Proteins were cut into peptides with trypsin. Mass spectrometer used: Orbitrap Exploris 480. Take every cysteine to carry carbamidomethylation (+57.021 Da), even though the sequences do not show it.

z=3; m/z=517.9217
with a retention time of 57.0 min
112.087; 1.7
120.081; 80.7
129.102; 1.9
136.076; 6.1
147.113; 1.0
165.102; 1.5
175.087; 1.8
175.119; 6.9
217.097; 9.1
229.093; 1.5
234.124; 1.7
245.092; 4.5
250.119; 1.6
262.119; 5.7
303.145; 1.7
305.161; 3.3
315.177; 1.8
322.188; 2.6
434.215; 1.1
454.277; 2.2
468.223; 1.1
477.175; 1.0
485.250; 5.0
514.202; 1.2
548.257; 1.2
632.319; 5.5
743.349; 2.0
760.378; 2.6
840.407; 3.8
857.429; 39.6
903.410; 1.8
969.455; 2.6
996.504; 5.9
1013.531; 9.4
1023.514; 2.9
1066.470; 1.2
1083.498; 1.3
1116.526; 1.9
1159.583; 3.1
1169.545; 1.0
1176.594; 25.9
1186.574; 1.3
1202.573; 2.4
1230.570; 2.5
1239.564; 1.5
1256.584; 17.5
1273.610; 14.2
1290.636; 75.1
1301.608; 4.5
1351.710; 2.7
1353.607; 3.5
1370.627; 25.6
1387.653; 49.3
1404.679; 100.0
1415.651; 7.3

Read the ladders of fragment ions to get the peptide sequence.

For precursor m/z 517.9217 and charge 3+: neutral mass 1550.743 Da.

From a start of water plus a proton (19.018), the y ions read from the C-terminal end:
y1 175.119: +156.101 = R
y2 322.188: +147.069 = F
y3 485.250: +163.062 = Y
y4 632.319: +147.069 = F
y5 760.378: +128.059 = Q
y6 857.429: +97.051 = P
y7 1013.531: +156.102 = R
y8 1176.594: +163.063 = Y
y9 1290.636: +114.042 = N
y10 1404.679: +114.043 = N
Going from the last y ion to the whole peptide (MH+): 147.07 = F

We read the b series from the N-terminus, starting from a proton (1.007):
b2 262.119: +261.112 = a gap consistent with F + N
b? 1230.570: +968.451 = unidentified residues
Spacing between the final b ion and MH+ minus water: 303.17 = a gap consistent with F + R

For the matched peptide, FNNYRPQFYFR, the calculated mass is 1550.742 Da.

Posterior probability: 99%
Assigned peaks:
y10: 1404.679
imm F: 120.081
y9: 1290.636
y10-NH3: 1387.653
y6: 857.429
y8: 1176.594
y9-NH3: 1273.610
y7: 1013.531
y1: 175.119
imm Y: 136.076
y7-NH3: 996.504
b2: 262.119
y4: 632.319
y3: 485.250
b2-NH3: 245.092
y6-NH3: 840.407
y2-NH3: 305.161
y5: 760.378
y2: 322.188
b9: 1230.570
a9: 1202.573
y5-NH3: 743.349
b7-NH3: 903.410
imm R-NH3: 112.087
a2: 234.124
int(NN): 229.093
int(NNYR): 548.257
int(NYR): 434.215
y3-NH3: 468.223